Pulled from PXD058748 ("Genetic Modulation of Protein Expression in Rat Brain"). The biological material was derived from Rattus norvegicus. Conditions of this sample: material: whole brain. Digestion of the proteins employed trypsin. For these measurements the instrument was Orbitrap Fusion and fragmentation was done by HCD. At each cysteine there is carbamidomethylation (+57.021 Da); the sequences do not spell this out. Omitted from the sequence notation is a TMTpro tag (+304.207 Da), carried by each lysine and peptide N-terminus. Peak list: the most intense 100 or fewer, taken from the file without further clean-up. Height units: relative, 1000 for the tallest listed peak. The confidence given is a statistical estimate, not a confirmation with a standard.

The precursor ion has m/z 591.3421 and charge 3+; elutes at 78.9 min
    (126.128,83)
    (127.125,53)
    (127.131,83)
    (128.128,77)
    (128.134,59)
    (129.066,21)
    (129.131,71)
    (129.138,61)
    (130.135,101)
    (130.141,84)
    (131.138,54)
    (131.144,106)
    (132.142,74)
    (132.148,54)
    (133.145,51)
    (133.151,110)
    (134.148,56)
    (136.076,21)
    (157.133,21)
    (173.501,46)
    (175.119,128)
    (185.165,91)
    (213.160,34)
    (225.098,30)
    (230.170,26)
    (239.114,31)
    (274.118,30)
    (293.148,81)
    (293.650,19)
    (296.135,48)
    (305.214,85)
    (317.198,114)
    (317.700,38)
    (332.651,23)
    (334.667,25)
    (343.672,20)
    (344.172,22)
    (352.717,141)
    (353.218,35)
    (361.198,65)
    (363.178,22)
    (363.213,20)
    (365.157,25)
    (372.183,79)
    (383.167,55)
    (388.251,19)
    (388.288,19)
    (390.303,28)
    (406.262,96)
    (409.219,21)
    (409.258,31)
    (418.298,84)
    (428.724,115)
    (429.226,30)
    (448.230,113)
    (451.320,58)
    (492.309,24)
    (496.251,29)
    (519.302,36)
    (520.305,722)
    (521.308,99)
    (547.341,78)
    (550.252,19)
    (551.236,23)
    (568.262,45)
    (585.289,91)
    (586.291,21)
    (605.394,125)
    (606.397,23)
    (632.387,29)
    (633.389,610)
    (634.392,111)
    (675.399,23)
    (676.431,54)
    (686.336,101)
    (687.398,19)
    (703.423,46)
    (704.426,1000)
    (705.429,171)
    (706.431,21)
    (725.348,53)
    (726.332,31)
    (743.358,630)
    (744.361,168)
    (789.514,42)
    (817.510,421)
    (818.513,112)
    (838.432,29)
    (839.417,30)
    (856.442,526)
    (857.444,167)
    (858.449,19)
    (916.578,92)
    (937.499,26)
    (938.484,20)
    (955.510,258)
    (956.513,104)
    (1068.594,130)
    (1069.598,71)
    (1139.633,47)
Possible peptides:
- TNLALVIGTHSWR	near certain
Mods: only the fixed ones
Molecular formula: C74[13C]7H131N21[15N]2O21
Calculated mass: 1771.0065 Da
Error: -1.2 ppm
Explained intensity: 89%
Backbone bonds with an ion: 12 of 12
Assignments: tag reporter (126.128) | tag reporter (127.125) | tag reporter (127.131) | tag reporter (128.128) | tag reporter (128.134) | tag reporter (129.131) | tag reporter (129.138) | tag reporter (130.135) | tag reporter (130.141) | tag reporter (131.138) | tag reporter (131.144) | tag reporter (132.142) | tag reporter (132.148) | tag reporter (133.145) | tag reporter (133.151) | tag reporter (134.148) | y1 (175.119) | internal LV-CO (185.165) | internal LV (213.160) | internal HS (225.098) | internal TH (239.114) | internal SW (274.118) | y4++ (293.148) | y4++ 13C (293.650) | internal GTH (296.135) | tag ion (305.214) | y5-H2O++ (334.667) | y5++ (343.672) | y2-NH3 (344.172) | y2 (361.198) | y6-H2O++ (363.178) | y6++ (372.183) | internal GTHS (383.167) | b1 (406.262) | internal IGTH (409.219) | y7++ (428.724) | y7++ 13C (429.226) | y3 (448.230) | a2 (492.309) | b2 (520.305) | b2 13C (521.308) | y4-NH3 (568.262) | y4 (585.289) | y4 13C (586.291) | a3 (605.394) | a3 13C (606.397) | b3 (633.389) | b3 13C (634.392) | a4 (676.431) | y5 (686.336) | b4-NH3 (687.398) | b4 (704.426) | b4 13C (705.429) | b4 13C2 (706.431) | y6-H2O (725.348) | y6-NH3 (726.332) | y6 (743.358) | y6 13C (744.361) | a5 (789.514) | b5 (817.510) | b5 13C (818.513) | y7-H2O (838.432) | y7-NH3 (839.417) | y7 (856.442) | y7 13C (857.444) | y7 13C2 (858.449) | b6 (916.578) | y8-H2O (937.499) | y8-NH3 (938.484) | y8 (955.510) | y8 13C (956.513) | y9 (1068.594) | y9 13C (1069.598) | y10 (1139.633)